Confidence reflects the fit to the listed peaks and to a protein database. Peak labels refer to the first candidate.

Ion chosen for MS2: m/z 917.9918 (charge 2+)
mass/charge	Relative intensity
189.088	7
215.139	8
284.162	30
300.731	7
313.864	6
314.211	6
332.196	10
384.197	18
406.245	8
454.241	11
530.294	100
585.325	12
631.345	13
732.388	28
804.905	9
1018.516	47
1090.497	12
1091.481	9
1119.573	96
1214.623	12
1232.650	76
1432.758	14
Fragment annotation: 189.088 [b2+], 215.139 [int(TL)], 284.162 [b3-H2O+], 332.196 [y3+], 530.294 [y5+], 585.325 [b6-H2O+], 631.345 [y6+], 732.388 [y7+], 1018.516 [y10+], 1119.573 [y11+], 1214.623 [y12-H2O+], 1232.650 [y12+], 1432.758 [y14+]
Match: STLTSLLTTNATTPTGQK
Conf.: near certain, 99%
Calculated monoisotopic mass: 1833.9684 Da; Precursor mass error: +0.4 ppm; Intensity explained: 84%; Bonds covered: 9 of 17; Precursor neutral mass: 1833.969 Da; Residues the ladder does not order: S1-T2, L3-T4, S5-L6, T9-A11, P14-T15, G16-K18

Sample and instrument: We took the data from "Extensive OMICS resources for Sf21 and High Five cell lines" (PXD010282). Organisms in this study: Spodoptera frugiperda and Trichoplusia ni. Experimental condition: strain: High Five; material: cells; extract: tryptic peptides, high pH reversed-phase prefractionated; method: MaxQuant Andromeda peak list, HCD FTMS. Proteins were cut into peptides with trypsin. Fragments with a clear isotope pattern were recalculated as singly charged ions.